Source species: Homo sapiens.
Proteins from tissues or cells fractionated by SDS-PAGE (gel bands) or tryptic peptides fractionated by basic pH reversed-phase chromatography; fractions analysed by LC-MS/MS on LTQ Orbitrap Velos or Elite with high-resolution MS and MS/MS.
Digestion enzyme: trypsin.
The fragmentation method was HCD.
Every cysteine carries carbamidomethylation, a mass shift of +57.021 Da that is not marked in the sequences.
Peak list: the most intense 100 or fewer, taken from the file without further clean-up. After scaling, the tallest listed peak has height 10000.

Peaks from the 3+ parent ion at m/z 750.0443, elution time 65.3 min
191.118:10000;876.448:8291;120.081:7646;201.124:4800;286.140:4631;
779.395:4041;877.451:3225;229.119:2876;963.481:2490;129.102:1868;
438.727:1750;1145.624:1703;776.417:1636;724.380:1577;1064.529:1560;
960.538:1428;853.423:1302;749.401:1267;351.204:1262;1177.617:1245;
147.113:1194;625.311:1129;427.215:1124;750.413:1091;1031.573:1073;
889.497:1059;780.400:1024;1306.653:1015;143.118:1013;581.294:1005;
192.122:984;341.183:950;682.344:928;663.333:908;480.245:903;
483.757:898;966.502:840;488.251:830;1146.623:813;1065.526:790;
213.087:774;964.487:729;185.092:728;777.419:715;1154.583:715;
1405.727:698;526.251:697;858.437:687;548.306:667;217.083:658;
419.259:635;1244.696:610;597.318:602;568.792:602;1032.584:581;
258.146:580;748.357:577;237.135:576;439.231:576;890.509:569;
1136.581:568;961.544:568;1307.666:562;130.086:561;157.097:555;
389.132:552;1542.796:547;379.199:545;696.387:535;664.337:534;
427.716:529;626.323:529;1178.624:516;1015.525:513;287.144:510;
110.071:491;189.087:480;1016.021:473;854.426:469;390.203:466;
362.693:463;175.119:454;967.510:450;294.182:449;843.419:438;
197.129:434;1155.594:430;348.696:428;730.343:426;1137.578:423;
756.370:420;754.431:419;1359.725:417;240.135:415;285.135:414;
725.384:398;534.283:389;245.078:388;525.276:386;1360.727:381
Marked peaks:
147.11 y1+
294.18 y2+
351.20 y3+
480.25 y4+
581.29 y5+
682.34 y6+
779.40 y7+
390.20 y7++
876.45 y8+
438.73 y8++
963.48 y9+
1064.53 y10+
1177.62 y11+
1306.65 y12+
1405.73 y13+
1542.80 y14+
1015.53 y18++
843.42 b7+
129.10 y1-H2O+
130.09 y1-NH3+
858.44 y8-H2O+
191.12 a2+
157.10 int. SP-CO
185.09 int. SP
189.09 int. TS
201.12 int. VE-CO
213.09 int. PD
229.12 int. VE
237.14 int. HV
285.14 int. FH
286.14 int. TSP
341.18 int. PDK
488.25 int. FPDK
526.25 int. PPTTE
625.31 int. PDKFH
724.38 int. PDKFHV
110.07 immonium H
120.08 immonium F
192.12 a2+ M+1
287.14 int. TSP M+1
439.23 y8++ M+1
725.38 int. PDKFHV M+1
780.40 y7+ M+1
877.45 y8+ M+1
964.49 y9+ M+1
1016.02 y18++ M+1
1065.53 y10+ M+1
1178.62 y11+ M+1
1307.67 y12+ M+1
Sequence: AFPDKFHVELTSPPTTEGFK
Estimated confidence: 99%
Formula: C105H154N24O31 | Calculated mass: 2247.1212 Da | Precursor mass error: -4.5 ppm | Bonds covered: 15 of 19 | Taxon: Homo sapiens | Measured neutral mass: 2247.111 Da